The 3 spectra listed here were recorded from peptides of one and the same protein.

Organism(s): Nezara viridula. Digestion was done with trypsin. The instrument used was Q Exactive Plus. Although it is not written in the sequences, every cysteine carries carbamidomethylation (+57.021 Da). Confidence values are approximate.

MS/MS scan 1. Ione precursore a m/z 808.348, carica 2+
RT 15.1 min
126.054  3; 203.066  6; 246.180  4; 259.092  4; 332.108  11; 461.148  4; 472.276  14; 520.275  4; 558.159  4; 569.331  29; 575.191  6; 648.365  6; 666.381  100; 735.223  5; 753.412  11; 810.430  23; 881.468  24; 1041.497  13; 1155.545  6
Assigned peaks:
- 203.066: b2
- 246.180: y2
- 259.092: int(EE)
- 332.108: b3
- 461.148: b4
- 472.276: y4
- 520.275: int(PPPEV)
- 558.159: b5-NH3
- 569.331: y5
- 575.191: b5
- 648.365: y6-H2O
- 666.381: y6
- 735.223: b6
- 753.412: y7
- 810.430: y8
- 881.468: y9
- 1041.497: y10
- 1155.545: y11
Peptide call: SDEENCAGSPPPEVK
Reliability: 99%
Next best: nothing close

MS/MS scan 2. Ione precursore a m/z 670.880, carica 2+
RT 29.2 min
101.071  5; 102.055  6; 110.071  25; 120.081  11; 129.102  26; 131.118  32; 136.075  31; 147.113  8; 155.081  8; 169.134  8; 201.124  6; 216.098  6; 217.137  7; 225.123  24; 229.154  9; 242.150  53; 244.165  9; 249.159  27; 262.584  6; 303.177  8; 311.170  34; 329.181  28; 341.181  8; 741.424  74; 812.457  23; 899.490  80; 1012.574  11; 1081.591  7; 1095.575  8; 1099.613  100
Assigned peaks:
- 101.071: immonium Q
- 102.055: immonium E
- 201.124: int(SI)
- 216.098: int(QS)
- 225.123: b2-NH3
- 242.150: b2
- 303.177: y2
- 311.170: b3-H2O
- 329.181: b3
- 741.424: y6
- 812.457: y7
- 899.490: y8
- 1012.574: y9
- 1081.591: y10-H2O
- 1099.613: y10
Peptide call: IQSISAPLVEQR
Reliability: 99%
Next best: nothing close

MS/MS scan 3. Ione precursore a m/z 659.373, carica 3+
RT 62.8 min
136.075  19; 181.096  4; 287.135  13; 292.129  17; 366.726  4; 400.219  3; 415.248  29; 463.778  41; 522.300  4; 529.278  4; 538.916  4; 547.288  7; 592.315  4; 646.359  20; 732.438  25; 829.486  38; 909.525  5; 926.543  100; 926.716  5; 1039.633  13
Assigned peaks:
- 136.075: immonium Y
- 287.135: b3
- 292.129: int(YQ)
- 366.726: y6++
- 400.219: b4
- 415.248: y7++
- 463.778: y8++
- 522.300: y4
- 529.278: b5-H2O
- 547.288: b5
- 646.359: b6
- 732.438: y6
- 829.486: y7
- 909.525: y15++
- 926.543: y8
- 1039.633: y9
Peptide call: SAQLFVYQLPPPISIFR
Reliability: 99%
Next best: nothing close

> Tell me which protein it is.
Basement membrane-specific heparan sulfate proteoglycan core protein (NEZAVI_LOCUS5247, A0A9P0EID5).